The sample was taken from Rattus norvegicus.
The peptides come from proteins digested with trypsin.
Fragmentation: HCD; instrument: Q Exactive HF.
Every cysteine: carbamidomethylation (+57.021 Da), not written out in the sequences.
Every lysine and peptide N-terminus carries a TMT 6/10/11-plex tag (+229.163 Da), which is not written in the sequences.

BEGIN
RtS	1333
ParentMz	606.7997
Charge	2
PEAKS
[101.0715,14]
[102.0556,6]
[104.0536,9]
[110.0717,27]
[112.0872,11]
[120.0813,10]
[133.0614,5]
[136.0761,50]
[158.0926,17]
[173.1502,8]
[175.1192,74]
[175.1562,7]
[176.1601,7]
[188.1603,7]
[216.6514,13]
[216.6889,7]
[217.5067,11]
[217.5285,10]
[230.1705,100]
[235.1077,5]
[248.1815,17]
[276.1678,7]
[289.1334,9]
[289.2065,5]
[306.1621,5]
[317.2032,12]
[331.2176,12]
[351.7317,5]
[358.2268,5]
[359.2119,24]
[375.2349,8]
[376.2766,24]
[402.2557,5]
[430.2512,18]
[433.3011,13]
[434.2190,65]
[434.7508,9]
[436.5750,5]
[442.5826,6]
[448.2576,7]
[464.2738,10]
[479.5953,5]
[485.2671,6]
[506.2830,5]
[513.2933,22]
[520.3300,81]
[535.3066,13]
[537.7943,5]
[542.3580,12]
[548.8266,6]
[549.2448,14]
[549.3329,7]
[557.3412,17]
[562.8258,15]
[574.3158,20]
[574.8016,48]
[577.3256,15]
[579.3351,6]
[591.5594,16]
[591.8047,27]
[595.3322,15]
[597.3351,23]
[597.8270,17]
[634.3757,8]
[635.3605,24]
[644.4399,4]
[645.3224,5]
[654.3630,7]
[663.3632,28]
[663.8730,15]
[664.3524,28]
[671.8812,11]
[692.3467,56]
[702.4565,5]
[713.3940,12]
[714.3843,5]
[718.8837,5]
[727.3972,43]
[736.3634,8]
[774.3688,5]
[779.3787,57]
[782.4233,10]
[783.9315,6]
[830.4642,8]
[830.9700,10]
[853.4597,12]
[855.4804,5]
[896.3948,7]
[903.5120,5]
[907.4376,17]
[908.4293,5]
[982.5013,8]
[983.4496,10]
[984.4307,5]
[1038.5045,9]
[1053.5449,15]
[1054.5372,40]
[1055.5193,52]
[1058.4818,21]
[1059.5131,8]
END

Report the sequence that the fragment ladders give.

With a charge of 2+, the precursor at m/z 606.7997 amounts to 1211.585 Da as a neutral molecule.

The y ladder begins at 19.018 (water plus a proton) and is read from the C-terminus:
y1 175.1192: +156.1014 = R
y2 306.1621: +131.0429 = M
y3 434.2190: +128.0569 = Q
y4 549.2448: +115.0258 = D
y? 896.3948: +347.1500 = an open gap
Remaining mass between the last y ion and MH+: 316.20 = S with the terminal +229.16

b series, N-terminal residue first, counted from a proton (1.007):
b1 317.2032: +316.1959 = S with the terminal +229.16
b2 464.2738: +147.0706 = F
b3 535.3066: +71.0328 = A
b4 664.3524: +129.0458 = E
b5 779.3787: +115.0263 = D
b6 907.4376: +128.0589 = Q
Spacing between the final b ion and MH+ minus water: 287.14 = perhaps M + R, or T + W (order unknown)

Assigned peptide SFAEDQMR, theoretical mass 1211.581 Da.

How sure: 0.99
Marked peaks: {"101.0715": "immonium Q", "102.0556": "immonium E", "104.0536": "immonium M", "112.0872": "immonium R-NH3", "120.0813": "immonium F", "158.0926": "y1-NH3+", "175.1192": "y1+", "230.1705": "tag ion", "289.1334": "y2-NH3+", "289.2065": "a1+", "306.1621": "y2+", "317.2032": "b1+", "434.2190": "y3+", "464.2738": "b2+", "535.3066": "b3+", "549.2448": "y4+", "664.3524": "b4+", "779.3787": "b5+", "896.3948": "y7+", "907.4376": "b6+"}